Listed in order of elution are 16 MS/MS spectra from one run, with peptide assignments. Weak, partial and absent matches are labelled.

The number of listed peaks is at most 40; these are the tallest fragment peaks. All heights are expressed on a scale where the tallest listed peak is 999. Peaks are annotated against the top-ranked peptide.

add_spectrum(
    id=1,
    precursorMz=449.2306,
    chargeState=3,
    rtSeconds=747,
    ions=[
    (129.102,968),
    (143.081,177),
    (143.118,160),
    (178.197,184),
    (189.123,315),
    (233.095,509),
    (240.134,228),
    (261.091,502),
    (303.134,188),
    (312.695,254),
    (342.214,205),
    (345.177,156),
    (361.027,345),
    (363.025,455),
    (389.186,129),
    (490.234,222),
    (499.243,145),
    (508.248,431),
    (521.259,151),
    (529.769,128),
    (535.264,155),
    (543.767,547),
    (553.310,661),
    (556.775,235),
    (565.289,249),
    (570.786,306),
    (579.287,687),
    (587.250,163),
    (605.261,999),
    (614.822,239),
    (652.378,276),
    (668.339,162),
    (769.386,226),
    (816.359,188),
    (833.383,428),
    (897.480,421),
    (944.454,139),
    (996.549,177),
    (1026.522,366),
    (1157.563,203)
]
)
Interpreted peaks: 189.123 (y2 +VA), 261.091 (b2 +ME), 389.186 (b3 +K), 490.234 (b4 +T), 605.261 (b5 +D), 303.134 (b5(2+)), 816.359 (b7 +PN), 944.454 (b8 +K), 508.248 (b9(2+) +A), 543.767 (b10(2+) +A), 1157.563 (b11 +A), 579.287 (b11(2+)), 587.250 (b5-18), 499.243 (b9-18(2+)), 233.095 (a2), 143.081 (int(AA)), 342.214 (int(KAAA)), 345.177 (int(KTD)), 553.310 (int(PNKAAA))
ID: MEKTDPNKAAAVA
Confidence: 0.99

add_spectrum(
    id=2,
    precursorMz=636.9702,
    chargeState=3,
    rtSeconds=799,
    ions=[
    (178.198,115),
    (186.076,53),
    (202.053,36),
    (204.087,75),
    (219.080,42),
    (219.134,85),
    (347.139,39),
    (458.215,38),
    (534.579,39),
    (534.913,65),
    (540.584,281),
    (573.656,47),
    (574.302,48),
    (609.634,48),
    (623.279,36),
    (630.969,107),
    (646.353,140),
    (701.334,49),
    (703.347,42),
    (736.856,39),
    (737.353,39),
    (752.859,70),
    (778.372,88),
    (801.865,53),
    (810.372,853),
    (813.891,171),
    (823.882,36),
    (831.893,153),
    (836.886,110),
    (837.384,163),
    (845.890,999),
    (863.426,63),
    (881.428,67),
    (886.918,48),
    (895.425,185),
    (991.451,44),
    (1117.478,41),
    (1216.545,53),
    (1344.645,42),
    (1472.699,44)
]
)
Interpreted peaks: 219.134 (y2 +VT), 219.080 (b2 +AM(ox)), 347.139 (b3 +Q), 574.302 (b5 +KV), 703.347 (b6 +E), 752.859 (b13(2+)), 810.372 (b14(2+) +D), 845.890 (b15(2+) +A), 895.425 (b16(2+) +V), 801.865 (b14-17(2+)), 836.886 (b15-18(2+)), 837.384 (b15-17(2+)), 886.918 (b16-17(2+)), 630.969 (precursor-18(3+))
ID: AM(ox)QKVEGTERETQDAVT
Confidence: 0.99

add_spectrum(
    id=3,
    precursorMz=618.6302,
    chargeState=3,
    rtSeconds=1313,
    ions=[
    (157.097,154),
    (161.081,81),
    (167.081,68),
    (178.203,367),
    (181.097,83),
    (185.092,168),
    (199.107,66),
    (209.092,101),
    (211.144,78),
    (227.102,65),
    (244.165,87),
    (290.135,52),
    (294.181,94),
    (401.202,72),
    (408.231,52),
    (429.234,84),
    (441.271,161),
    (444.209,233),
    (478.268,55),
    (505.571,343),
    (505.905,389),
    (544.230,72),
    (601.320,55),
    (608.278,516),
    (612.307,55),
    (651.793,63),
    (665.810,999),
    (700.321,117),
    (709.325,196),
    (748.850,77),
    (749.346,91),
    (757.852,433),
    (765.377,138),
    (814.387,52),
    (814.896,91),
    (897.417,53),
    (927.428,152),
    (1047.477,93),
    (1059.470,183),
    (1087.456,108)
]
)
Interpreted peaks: 244.165 (y2 +KP), 665.810 (y13(2+)), 709.325 (y14(2+) +S), 757.852 (y15(2+) +P), 505.571 (y15(3+)), 814.387 (y16(2+) +L), 227.102 (b2 +EP), 608.278 (y12-18(2+)), 700.321 (y14-18(2+)), 748.850 (y15-18(2+)), 209.092 (b2-18), 199.107 (a2), 157.097 (int(PS-28)), 167.081 (int(PS-18)), 185.092 (int(PS)), 211.144 (int(PL)), 505.905 (y15(3+)+i), 749.346 (y15-18(2+)+i), 814.896 (y16(2+)+i)
ID: EPLPSPPSSKDDSASDKP
Confidence: 0.90

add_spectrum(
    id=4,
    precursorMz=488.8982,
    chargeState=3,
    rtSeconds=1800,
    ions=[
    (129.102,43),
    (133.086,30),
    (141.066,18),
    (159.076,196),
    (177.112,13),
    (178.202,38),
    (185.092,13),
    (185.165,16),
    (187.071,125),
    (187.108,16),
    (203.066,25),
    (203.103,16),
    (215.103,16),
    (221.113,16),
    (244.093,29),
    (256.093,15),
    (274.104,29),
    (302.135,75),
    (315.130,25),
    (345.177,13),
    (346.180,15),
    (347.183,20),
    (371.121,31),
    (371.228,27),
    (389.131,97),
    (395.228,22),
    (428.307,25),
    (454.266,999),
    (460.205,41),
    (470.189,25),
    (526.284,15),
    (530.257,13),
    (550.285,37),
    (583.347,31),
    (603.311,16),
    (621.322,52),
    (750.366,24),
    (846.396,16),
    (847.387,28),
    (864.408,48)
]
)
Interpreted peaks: 221.113 (y2 +TT), 550.285 (y5 +KSN), 621.322 (y6 +A), 750.366 (y7 +E), 864.408 (y8 +N), 187.071 (b2 +DA), 274.104 (b3 +S), 389.131 (b4 +D), 203.103 (y2-18), 603.311 (y6-18), 846.396 (y8-18), 847.387 (y8-17), 256.093 (b3-18), 371.121 (b4-18), 470.189 (b5-18), 159.076 (a2), 302.135 (int(SDV)), 315.130 (int(NEA))
ID: DASDVINEAKSNTT
Confidence: 0.99

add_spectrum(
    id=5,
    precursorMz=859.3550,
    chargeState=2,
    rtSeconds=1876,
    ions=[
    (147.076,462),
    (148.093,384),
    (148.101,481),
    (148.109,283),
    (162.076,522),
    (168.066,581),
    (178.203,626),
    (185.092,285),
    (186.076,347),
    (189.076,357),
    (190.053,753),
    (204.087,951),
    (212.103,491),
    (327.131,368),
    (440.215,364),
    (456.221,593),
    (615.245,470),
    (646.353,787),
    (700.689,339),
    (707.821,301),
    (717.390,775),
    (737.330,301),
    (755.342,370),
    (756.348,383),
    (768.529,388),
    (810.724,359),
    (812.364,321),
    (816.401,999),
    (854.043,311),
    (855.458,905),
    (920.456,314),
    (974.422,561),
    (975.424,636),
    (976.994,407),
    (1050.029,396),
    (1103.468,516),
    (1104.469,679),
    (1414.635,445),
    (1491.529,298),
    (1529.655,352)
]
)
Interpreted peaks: 974.422 (y9), 1103.468 (y10 +E), 190.053 (b1 +(ac)-M(ox)), 615.245 (b5), 975.424 (y9+i), 1104.469 (y10+i)
ID: (ac)-M(ox)DPNVEYSGEGNKYG
Confidence: 0.60

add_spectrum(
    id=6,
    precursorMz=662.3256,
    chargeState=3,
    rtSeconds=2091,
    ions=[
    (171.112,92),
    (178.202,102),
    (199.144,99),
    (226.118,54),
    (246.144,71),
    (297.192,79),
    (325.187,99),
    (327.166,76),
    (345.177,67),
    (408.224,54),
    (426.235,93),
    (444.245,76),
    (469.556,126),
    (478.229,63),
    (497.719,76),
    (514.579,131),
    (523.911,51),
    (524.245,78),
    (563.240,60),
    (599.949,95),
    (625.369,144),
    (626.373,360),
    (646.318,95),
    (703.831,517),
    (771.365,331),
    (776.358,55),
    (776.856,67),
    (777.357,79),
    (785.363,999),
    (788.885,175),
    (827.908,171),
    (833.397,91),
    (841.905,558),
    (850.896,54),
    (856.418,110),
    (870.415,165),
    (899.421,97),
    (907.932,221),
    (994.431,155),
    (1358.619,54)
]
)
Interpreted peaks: 246.144 (y2 +LN), 907.932 (y16(2+)), 171.112 (b2 +AV), 788.885 (b15(2+)), 870.415 (b16(2+) +Y), 850.896 (y15-17(2+)), 899.421 (y16-17(2+))
ID: AVPAGVKTEDINHEDYLN
Confidence: 0.60

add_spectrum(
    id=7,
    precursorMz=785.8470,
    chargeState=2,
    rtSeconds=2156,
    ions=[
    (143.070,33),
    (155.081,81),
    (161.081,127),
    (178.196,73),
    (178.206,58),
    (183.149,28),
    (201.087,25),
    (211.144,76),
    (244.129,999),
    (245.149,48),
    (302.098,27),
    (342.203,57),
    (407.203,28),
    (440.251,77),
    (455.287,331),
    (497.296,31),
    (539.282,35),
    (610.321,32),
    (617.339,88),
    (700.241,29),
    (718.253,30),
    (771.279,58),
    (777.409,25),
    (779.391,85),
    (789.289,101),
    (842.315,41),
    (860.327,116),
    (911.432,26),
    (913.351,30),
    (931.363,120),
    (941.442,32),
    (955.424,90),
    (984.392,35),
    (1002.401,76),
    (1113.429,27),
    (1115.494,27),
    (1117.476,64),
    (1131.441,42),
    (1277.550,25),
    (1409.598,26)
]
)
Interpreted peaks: 244.129 (y3 +PGA), 440.251 (y5 +PV), 302.098 (b3 +DDA), 718.253 (b7), 789.289 (b8 +A), 860.327 (b9 +A), 931.363 (b10 +A), 1002.401 (b11 +A), 1131.441 (b12 +E), 700.241 (b7-18), 771.279 (b8-18), 842.315 (b9-18), 913.351 (b10-18), 984.392 (b11-18), 1113.429 (b12-18), 155.081 (int(PG)), 201.087 (int(AE))
ID: DDAETDAAAAAEPVPGA
Confidence: 0.99

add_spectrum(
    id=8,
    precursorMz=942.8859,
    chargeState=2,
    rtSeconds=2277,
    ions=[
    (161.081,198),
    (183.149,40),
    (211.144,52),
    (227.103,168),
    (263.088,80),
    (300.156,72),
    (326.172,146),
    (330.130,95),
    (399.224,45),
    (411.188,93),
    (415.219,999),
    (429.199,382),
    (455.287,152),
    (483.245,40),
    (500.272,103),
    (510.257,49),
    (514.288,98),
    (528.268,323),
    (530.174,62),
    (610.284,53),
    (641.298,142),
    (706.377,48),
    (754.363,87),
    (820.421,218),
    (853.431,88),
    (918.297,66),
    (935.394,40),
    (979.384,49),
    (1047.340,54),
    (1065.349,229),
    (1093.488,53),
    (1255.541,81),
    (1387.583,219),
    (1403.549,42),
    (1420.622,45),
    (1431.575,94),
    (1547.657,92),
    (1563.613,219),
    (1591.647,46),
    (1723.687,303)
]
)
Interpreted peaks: 263.088 (y2 +DE), 1065.349 (y10), 610.284 (b6), 820.421 (b8 +PL), 1420.622 (b14), 1047.340 (y10-18)
ID: NPPVDSPLPDSDDASDDE
Confidence: 0.60

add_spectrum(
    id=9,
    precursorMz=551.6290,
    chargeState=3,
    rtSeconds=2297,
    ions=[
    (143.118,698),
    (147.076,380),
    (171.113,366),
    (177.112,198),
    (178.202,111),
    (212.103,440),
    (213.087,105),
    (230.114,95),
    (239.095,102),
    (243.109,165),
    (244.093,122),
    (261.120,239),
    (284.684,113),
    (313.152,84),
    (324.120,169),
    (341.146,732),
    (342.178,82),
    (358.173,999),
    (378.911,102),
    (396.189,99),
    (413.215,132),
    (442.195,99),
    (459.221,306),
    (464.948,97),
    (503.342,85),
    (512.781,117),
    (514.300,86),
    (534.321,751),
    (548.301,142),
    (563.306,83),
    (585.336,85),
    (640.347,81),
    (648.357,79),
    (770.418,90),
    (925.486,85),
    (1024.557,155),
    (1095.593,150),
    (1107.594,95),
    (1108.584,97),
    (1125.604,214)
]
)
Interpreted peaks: 147.076 (y1 +Q), 261.120 (y2 +N), 358.173 (y3 +P), 459.221 (y4 +T), 171.113 (b2 +AV), 342.178 (b4 +GN), 413.215 (b5 +A), 640.347 (b7 +LN), 1024.557 (b11), 512.781 (b11(2+)), 1095.593 (b12 +A), 548.301 (b12(2+)), 648.357 (b14(2+) +VT), 243.109 (y2-18), 244.093 (y2-17), 341.146 (y3-17), 442.195 (y4-17), 396.189 (b5-17), 143.118 (a2), 212.103 (int(PN)), 313.152 (int(TPN))
ID: AVGNALNAAKNAVTPNQ
Confidence: 0.99

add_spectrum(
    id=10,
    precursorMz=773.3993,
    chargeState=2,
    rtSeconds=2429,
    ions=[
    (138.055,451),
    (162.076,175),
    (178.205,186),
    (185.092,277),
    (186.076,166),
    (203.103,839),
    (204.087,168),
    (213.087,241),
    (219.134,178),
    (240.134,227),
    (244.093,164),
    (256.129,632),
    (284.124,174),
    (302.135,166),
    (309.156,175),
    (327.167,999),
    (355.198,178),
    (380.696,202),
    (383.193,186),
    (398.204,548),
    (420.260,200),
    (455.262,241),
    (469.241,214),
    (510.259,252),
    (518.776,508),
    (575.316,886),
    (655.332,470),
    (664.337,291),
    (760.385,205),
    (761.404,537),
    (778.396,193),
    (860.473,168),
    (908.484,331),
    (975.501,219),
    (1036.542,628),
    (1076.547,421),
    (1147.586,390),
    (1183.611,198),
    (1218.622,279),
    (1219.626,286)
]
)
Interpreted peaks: 219.134 (y2 +LS), 510.259 (y5 +FGS), 1219.626 (y12), 327.167 (b3 +PTQ), 455.262 (b4 +K), 908.484 (b9), 1036.542 (b10 +Q), 518.776 (b10(2+)), 1183.611 (b11 +F), 664.337 (b13(2+) +GS), 309.156 (b3-18), 655.332 (b13-18(2+)), 240.134 (int(PAA))
ID: PTQKPAADVQFGSLS
Confidence: 0.90

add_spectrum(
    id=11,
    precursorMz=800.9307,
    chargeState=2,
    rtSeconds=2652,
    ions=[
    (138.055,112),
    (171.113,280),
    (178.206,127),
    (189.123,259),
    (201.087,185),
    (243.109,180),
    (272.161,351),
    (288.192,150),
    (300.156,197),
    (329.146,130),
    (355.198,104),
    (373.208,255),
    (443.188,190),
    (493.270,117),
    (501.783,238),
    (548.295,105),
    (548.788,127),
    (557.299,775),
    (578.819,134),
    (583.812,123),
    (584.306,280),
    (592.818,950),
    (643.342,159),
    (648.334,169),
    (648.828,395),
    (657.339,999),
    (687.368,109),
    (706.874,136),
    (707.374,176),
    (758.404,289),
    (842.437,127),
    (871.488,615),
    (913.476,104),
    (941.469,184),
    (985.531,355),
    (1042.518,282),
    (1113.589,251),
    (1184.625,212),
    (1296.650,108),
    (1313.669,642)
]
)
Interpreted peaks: 189.123 (y2 +AV), 288.192 (y3 +V), 272.161 (b3 +TGI), 373.208 (b4 +T), 687.368 (b7 +GKE), 758.404 (b8 +A), 871.488 (b9 +L), 985.531 (b10 +N), 493.270 (b10(2+)), 1113.589 (b11 +Q), 557.299 (b11(2+)), 1184.625 (b12 +A), 592.818 (b12(2+)), 1313.669 (b13 +E), 657.339 (b13(2+)), 706.874 (b14(2+) +V), 171.113 (y2-18), 355.198 (b4-18), 548.295 (b11-18(2+)), 548.788 (b11-17(2+)), 583.812 (b12-18(2+)), 584.306 (b12-17(2+)), 1296.650 (b13-17), 648.334 (b13-18(2+)), 648.828 (b13-17(2+)), 201.087 (int(EA)), 243.109 (int(NQ)), 300.156 (int(AEV)), 329.146 (int(QAE)), 443.188 (int(NQAE)), 707.374 (b14(2+)+i)
ID: TGITGKEALNQAEVAV
Confidence: 0.99

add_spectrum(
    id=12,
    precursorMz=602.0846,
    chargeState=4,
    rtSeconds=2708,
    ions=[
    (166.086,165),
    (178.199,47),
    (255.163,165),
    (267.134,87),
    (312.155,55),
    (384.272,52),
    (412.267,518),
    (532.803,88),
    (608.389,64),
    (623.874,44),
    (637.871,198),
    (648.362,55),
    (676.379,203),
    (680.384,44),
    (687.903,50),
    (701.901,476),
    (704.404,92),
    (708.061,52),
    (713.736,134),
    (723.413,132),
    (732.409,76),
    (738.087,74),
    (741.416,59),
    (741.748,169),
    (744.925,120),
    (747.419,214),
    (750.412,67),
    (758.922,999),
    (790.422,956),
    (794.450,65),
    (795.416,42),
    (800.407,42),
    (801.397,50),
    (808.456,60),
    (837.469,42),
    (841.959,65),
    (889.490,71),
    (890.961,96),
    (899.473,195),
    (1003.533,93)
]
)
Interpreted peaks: 166.086 (y1 +F), 267.134 (y2 +T), 676.379 (y6), 790.422 (y7 +N), 889.490 (y8 +V), 1003.533 (y9 +N), 841.959 (y15(2+)), 899.473 (y16(2+) +D), 750.412 (y21(3+)), 412.267 (b4), 255.163 (b5(2+) +P), 608.389 (b6 +V), 723.413 (b7 +D), 532.803 (b10(2+) +NAR), 637.871 (b12(2+) +PL), 701.901 (b13(2+) +Q), 758.922 (b14(2+) +N), 808.456 (b15(2+) +V), 648.362 (b18(3+) +NGR), 713.736 (b20(3+) +PV), 747.419 (b21(3+) +T), 890.961 (y16-17(2+)), 384.272 (a4), 312.155 (int(PVD))
ID: RAAIPVDNARPLQNVNGRPVTF
Confidence: 0.99

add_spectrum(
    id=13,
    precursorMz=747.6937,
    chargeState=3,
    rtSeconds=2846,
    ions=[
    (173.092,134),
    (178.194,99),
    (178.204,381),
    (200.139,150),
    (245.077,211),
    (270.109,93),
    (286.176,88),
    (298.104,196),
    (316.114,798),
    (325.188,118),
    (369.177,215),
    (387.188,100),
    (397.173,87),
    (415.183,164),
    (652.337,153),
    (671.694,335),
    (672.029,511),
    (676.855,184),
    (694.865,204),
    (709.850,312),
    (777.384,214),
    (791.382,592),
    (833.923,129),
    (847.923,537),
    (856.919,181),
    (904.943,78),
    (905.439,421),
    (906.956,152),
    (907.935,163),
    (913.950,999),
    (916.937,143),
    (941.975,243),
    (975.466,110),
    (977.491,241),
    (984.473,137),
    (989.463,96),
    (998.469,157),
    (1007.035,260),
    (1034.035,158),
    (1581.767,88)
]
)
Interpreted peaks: 913.950 (y16(2+)), 245.077 (b2 +ED), 316.114 (b3 +A), 415.183 (b4 +V), 916.937 (b17(2+)), 998.469 (b18(2+) +Y), 904.943 (y16-18(2+)), 905.439 (y16-17(2+)), 298.104 (b3-18), 397.173 (b4-18), 907.935 (b17-18(2+)), 989.463 (b18-18(2+)), 387.188 (a4), 325.188 (int(VPAG))
ID: EDAVPAGVKVEELNHEDYLN
Confidence: 0.90

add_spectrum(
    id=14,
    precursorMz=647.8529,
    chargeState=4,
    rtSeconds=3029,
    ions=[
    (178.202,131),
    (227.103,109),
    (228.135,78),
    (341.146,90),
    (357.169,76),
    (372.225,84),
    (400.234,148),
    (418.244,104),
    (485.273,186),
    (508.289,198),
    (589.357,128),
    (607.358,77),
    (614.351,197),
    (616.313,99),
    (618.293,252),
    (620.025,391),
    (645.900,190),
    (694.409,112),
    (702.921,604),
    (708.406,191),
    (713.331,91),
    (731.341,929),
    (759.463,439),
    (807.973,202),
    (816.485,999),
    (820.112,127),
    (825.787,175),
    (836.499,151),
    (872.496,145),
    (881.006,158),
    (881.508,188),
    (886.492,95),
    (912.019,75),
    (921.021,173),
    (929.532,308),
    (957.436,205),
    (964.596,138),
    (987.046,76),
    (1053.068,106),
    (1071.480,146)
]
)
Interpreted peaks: 508.289 (y4), 607.358 (y5 +V), 708.406 (y6 +T), 836.499 (y7 +K), 964.596 (y8 +K), 589.357 (y10(2+) +NV), 645.900 (y11(2+) +L), 702.921 (y12(2+) +N), 759.463 (y13(2+) +L), 816.485 (y14(2+) +N), 881.006 (y15(2+) +E), 929.532 (y16(2+) +P), 620.025 (y16(3+)), 987.046 (y17(2+) +D), 825.787 (y22(3+)), 485.273 (b5), 616.313 (b6 +M), 731.341 (b7 +D), 957.436 (b9 +PE), 1071.480 (b10 +N), 694.409 (y12-17(2+)), 807.973 (y14-17(2+)), 872.496 (y15-17(2+)), 921.021 (y16-17(2+)), 713.331 (b7-18), 357.169 (b7-18(2+)), 227.103 (int(PE)), 228.135 (int(NL)), 341.146 (int(PEN)), 372.225 (int(SGKV)), 881.508 (y15(2+)+i)
ID: (ac)-ASGKVMDPENLNLNVKKTVYAVR
Confidence: 0.99

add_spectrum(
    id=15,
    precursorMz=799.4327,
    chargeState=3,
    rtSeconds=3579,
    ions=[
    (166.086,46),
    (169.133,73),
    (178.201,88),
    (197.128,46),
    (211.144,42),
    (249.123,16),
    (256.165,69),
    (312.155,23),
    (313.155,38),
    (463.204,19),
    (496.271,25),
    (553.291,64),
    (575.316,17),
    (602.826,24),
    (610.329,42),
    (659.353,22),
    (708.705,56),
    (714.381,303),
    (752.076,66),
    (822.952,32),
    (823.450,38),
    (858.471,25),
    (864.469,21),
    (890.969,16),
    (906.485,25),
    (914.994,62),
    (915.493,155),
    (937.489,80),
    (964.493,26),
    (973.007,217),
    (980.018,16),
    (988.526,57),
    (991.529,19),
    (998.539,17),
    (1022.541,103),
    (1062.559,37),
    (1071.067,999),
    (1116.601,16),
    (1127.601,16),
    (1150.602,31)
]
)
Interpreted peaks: 166.086 (y1 +F), 313.155 (y2 +F), 610.329 (y5 +PVT), 823.450 (y7 +GR), 937.489 (y8 +N), 1150.602 (y10 +NV), 822.952 (y14(2+)), 858.471 (y15(2+) +A), 915.493 (y16(2+) +N), 973.007 (y17(2+) +D), 1022.541 (y18(2+) +V), 1071.067 (y19(2+) +P), 714.381 (y19(3+)), 1127.601 (y20(2+) +I), 752.076 (y20(3+)), 256.165 (b3 +AAI), 906.485 (y16-18(2+)), 964.493 (y17-17(2+)), 1062.559 (y19-17(2+)), 988.526 (b10-17), 169.133 (int(PV-28)), 197.128 (int(PV)), 211.144 (int(IP)), 249.123 (int(TF)), 312.155 (int(PVD))
ID: AAIPVDNARPLQNVNGRPVTFF
Confidence: 0.99

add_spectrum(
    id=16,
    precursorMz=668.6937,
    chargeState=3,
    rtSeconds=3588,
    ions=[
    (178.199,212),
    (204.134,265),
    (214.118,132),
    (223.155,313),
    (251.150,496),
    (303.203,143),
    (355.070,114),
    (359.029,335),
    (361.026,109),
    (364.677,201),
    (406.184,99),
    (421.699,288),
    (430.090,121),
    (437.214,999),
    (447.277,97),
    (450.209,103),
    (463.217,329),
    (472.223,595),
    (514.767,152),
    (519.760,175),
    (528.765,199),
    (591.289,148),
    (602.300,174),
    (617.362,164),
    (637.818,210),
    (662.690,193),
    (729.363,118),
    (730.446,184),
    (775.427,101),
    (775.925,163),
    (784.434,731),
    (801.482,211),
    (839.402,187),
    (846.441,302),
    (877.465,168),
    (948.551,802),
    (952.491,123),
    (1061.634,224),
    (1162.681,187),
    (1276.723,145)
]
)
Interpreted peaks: 204.134 (y2 +GK), 303.203 (y3 +V), 617.362 (y6 +SNL), 730.446 (y7 +L), 801.482 (y8 +A), 948.551 (y9 +F), 1061.634 (y10 +I), 1162.681 (y11 +T), 1276.723 (y12 +N), 784.434 (y15(2+) +PGH), 877.465 (y17(2+) +AD), 251.150 (b2 +HL), 437.214 (b4 +AD), 591.289 (b6 +PG), 364.677 (b7(2+) +H), 421.699 (b8(2+) +N), 472.223 (b9(2+) +T), 528.765 (b10(2+) +I), 602.300 (b11(2+) +F), 637.818 (b12(2+) +A), 775.427 (y15-18(2+)), 775.925 (y15-17(2+)), 463.217 (b9-18(2+)), 519.760 (b10-18(2+)), 729.363 (b14-17(2+)), 223.155 (a2), 662.690 (precursor-18(3+)), 406.184 (int(PGHN))
ID: HLADPGHNTIFALSNLVGK
Confidence: 0.99

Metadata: This sample is of Physcomitrium patens origin. Peptidomic mass spectrometry of the moss Physcomitrella patens was used to validate translation of small open reading frames predicted in long non-coding RNAs. Sample details: material: gametophore; extract: endogenous peptides. These peptides were analyzed without prior protease digestion. Acquisition details: instrument Q Exactive HF, fragmentation HCD.